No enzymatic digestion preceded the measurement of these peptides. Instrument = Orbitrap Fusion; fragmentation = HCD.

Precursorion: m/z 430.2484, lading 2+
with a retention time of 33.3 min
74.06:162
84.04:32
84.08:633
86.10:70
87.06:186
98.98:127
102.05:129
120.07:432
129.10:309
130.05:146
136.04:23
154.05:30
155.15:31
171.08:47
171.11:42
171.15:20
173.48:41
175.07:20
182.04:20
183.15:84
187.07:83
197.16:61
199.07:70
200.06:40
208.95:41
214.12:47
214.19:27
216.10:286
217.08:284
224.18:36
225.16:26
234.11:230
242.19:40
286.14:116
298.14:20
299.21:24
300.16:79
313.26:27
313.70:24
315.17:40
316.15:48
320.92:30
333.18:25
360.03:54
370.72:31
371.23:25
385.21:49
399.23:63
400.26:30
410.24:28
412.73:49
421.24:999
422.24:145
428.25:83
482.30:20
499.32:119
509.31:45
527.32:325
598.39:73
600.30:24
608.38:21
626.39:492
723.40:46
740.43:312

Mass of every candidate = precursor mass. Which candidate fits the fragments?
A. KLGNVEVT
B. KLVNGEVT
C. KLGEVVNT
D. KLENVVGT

Answer C: KLGEVVNT.

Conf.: near certain
Assignments:
74.06: T immonium
84.04: E-H2O immonium
84.08: K-NH3 immonium
86.10: L/I immonium
87.06: N immonium
102.05: y1-H2O
120.07: y1
171.11: internal-LG
187.07: internal-GE
214.12: internal-VN
214.19: a2
216.10: y2-H2O
217.08: y2-NH3
224.18: b2-H2O
225.16: b2-NH3
234.11: y2
242.19: b2
286.14: internal-GEV
299.21: b3
300.16: internal-LGE
313.70: b6²⁺
315.17: y3-H2O
316.15: y3-NH3
333.18: y3
370.72: b7²⁺
385.21: internal-GEVV
399.23: internal-LGEV
400.26: a4
410.24: b4-H2O
421.24: parent-H2O²⁺
428.25: b4
499.32: a5
509.31: b5-H2O
527.32: b5
598.39: a6
600.30: y6-H2O
608.38: b6-H2O
626.39: b6
723.40: b7-NH3
740.43: b7